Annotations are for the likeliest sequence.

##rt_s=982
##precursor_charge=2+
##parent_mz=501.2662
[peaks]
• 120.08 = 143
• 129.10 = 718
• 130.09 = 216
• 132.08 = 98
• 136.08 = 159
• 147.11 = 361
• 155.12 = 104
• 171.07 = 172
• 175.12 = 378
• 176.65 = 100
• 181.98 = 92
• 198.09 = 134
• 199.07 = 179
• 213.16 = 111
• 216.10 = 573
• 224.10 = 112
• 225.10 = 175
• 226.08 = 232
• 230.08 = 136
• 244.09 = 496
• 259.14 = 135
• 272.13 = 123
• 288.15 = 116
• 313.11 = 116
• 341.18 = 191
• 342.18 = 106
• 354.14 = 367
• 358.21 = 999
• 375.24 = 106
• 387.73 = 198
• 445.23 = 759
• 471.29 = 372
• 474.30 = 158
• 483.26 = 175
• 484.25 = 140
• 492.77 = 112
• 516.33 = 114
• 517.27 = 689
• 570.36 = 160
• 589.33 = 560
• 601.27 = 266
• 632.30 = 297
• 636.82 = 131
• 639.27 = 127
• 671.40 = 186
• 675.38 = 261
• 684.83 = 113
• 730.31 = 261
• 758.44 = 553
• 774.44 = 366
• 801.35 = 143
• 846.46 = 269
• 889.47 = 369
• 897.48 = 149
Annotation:
m/z 129.10: y1-18
m/z 130.09: y1-17
m/z 147.11: y1
m/z 216.10: a2
m/z 226.08: b2-18
m/z 244.09: b2
m/z 288.15: int STV
m/z 313.11: b3-18
m/z 341.18: y3-17
m/z 358.21: y3
m/z 471.29: y4
m/z 570.36: y5
m/z 671.40: y6
m/z 758.44: y7
Proposed sequence: NESTVLPNK (99%)
Formula: C42H72N12O16
Mass error: -1.1 ppm
Explained intensity: 38%
Bond coverage: 6 of 8
Observed mass: 1000.518 Da
Order taken from the database: N1-E2, P7-N8

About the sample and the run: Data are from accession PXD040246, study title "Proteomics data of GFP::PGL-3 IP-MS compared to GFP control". The sample derives from Caenorhabditis elegans. The sample: material: embryos; treatment: heat stress (26 °C); extract: GFP-Trap immunoprecipitation. The proteins underwent trypsin digestion. Mass spectrometer Orbitrap Exploris 480, fragmentation HCD.